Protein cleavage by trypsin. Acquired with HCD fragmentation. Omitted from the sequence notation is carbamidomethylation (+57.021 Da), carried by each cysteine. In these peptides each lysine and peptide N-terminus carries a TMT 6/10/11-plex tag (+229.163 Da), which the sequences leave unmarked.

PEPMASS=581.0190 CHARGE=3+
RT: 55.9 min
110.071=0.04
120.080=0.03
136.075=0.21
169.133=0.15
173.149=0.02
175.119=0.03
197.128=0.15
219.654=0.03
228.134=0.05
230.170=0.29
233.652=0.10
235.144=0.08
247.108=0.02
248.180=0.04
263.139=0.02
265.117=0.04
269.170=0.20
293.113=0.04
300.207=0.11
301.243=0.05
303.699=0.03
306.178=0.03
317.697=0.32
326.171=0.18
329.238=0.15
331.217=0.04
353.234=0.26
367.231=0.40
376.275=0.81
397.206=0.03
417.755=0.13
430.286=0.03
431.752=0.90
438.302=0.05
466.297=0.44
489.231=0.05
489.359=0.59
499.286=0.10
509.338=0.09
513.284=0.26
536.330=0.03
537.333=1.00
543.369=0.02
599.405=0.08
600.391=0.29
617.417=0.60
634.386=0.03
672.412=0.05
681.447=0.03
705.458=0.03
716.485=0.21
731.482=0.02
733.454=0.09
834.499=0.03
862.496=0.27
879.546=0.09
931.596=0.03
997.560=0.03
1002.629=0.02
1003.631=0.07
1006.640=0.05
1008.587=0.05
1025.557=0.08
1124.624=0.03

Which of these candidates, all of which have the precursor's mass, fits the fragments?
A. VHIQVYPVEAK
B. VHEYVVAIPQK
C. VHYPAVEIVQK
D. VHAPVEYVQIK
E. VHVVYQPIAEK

Answer D: VHAPVEYVQIK. b and y ions matched to peaks: 4 for A, 4 for B, 7 for C, 20 for D and 4 for E.

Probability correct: 99%
Peak annotations:
376.28	y1 +K
489.36	y2 +I
617.42	y3 +Q
716.49	y4 +V
879.55	y5 +Y
1008.59	y6 +E
329.24	b1 +V
466.30	b2 +H
233.65	b2++
537.33	b3 +A
269.17	b3++
634.39	b4 +P
317.70	b4++
733.45	b5 +V
367.23	b5++
862.50	b6 +E
431.75	b6++
1025.56	b7 +Y
513.28	b7++
1124.62	b8 +V
599.41	y3-H2O
600.39	y3-NH3
301.24	a1
438.30	a2
509.34	a3
705.46	a5
834.50	a6
997.56	a7
169.13	int. PV-CO
197.13	int. PV
228.13	int. VQ
235.14	int. YV-CO
263.14	int. YV
265.12	int. EY-CO
293.11	int. EY
326.17	int. PVE
397.21	int. APVE
489.23	int. PVEY
110.07	imm H
136.08	imm Y
230.17	intact tag